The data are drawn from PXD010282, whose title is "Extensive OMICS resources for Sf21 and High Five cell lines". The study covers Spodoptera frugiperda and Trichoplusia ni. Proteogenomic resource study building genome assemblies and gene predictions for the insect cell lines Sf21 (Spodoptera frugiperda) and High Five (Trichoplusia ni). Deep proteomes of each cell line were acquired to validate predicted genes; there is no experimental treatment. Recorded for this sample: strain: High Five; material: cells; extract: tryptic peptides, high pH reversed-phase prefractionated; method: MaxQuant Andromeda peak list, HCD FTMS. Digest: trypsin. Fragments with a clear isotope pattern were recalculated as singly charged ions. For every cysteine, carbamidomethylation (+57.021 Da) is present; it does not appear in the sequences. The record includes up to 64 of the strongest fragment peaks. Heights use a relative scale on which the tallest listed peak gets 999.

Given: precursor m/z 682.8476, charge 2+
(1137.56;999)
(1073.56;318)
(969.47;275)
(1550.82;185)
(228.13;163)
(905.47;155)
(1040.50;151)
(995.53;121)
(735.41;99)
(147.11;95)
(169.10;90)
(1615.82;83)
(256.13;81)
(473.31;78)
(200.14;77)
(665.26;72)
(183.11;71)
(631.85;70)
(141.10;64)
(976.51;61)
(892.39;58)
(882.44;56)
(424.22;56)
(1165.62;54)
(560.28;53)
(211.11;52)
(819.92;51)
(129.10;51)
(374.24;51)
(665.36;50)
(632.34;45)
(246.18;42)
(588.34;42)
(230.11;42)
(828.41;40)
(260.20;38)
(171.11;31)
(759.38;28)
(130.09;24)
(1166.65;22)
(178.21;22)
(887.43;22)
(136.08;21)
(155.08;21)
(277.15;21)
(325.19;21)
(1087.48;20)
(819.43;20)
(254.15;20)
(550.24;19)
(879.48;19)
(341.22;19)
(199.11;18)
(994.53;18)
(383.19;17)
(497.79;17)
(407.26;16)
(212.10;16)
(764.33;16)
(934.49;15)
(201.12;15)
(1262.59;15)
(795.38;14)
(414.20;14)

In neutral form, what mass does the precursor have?
Neutral mass: 1363.681 Da; formula: (m/z − 1.00728) × 2.

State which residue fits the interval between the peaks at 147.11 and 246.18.
The interval measures 99.07 and matches valine (V), residue mass 99.07.

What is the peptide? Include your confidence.
INPASM(ox)FDVQVK [secure, 99%]

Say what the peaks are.
147.11 (y(1) +K), 246.18 (y(2) +V), 374.24 (y(3) +Q), 473.31 (y(4) +V), 588.34 (y(5) +D), 735.41 (y(6) +F), 882.44 (y(7) +M(ox)), 969.47 (y(8) +S), 1040.50 (y(9) +A), 1137.56 (y(10) +P), 228.13 (b(2) +IN), 325.19 (b(3) +P), 892.39 (b(8)), 129.10 (y(1)-H2O), 130.09 (y(1)-NH3), 905.47 (y(8)-CH4SO), 976.51 (y(9)-CH4SO), 1073.56 (y(10)-CH4SO), 560.28 (y(10)-H2O 2+), 211.11 (b(2)-NH3), 200.14 (a(2)), 141.10 (int(PA-CO)), 169.10 (int(PA)), 212.10 (int(NP)), 256.13 (int(PAS)), 550.24 (int(PASM(ox)F)), 665.26 (int(PASM(ox)FD))

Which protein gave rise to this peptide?
Alpha-1,4 glucan phosphorylase (LOC118265182, A0A9R0EH32, Spodoptera frugiperda), residues 557 to 568 (not unique: other genes encoding it, 2).

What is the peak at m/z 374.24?
For m/z 374.24, the assignment is y(3): the last 3 residues (QVK), charge 1+.

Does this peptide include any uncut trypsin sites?
None present.